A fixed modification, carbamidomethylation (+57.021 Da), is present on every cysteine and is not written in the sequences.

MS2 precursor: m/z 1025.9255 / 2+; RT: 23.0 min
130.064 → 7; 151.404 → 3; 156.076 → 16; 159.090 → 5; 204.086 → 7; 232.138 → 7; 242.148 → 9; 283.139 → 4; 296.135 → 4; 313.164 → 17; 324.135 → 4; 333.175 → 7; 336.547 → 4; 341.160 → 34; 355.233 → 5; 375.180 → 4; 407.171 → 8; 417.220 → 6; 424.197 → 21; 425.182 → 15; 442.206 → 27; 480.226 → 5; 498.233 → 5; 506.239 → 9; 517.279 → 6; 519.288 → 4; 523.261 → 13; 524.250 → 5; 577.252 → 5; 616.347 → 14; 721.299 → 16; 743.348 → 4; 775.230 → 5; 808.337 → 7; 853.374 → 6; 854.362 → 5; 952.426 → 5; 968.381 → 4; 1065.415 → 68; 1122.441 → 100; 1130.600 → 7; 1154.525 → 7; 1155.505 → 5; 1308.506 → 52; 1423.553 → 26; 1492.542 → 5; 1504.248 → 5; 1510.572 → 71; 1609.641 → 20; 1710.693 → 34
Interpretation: (+26)-QWTVSDWGPCSGSCGQGR
Chance of being right: 75%
Other candidates: -
Peak identities: 1122.441 y11 | 1510.572 y14 | 1065.415 y10 | 1308.506 y12 | 1710.693 y16 | 341.160 b2 | 442.206 b3 | 1423.553 y13 | 424.197 b3-H2O | 1609.641 y15 | 313.164 a2 | 721.299 y7 | 425.182 b3-NH3 | 523.261 b4-H2O | 232.138 y2 | 808.337 y8 | 417.220 y4 | 1492.542 y14-H2O | 159.090 immonium W | 524.250 b4-NH3 | 577.252 y5 | 324.135 b2-NH3 | 968.381 y9 | 743.348 b6

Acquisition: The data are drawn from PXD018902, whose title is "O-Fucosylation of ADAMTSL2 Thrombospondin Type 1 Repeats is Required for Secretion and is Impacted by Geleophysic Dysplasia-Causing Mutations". The origin of the sample is Mus musculus. The digesting enzyme was trypsin. Acquisition details: instrument Q Exactive, fragmentation HCD.